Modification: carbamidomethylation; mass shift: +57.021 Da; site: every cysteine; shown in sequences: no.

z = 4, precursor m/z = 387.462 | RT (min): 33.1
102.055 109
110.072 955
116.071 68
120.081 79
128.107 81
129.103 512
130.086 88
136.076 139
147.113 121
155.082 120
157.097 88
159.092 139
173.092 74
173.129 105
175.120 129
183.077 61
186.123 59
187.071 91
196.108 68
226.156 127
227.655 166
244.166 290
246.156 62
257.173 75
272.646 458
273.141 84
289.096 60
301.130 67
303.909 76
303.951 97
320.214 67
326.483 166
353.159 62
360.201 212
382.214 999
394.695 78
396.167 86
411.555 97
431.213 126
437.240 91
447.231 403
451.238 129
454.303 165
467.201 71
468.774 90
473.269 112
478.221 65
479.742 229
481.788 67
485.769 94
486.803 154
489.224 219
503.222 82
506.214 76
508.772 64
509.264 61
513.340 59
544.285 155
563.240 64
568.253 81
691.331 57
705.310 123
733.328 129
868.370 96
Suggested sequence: SGEAETPPKHPGVLK (possible)
Measured neutral mass: 1545.819 Da
Identified fragments: 147.113 -> y1 +K; 513.340 -> y5; 257.173 -> y5++; 486.803 -> y9++; 129.103 -> y1-H2O; 130.086 -> y1-NH3; 102.055 -> imm E; 110.072 -> imm H

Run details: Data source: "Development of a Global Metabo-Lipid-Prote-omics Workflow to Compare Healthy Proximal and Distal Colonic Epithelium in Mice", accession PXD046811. Sample source (organism): Mus musculus. Experimental condition: genotype: wild type; health: healthy. Proteolysis: trypsin. Instrument: Q Exactive HF-X; fragmentation: HCD.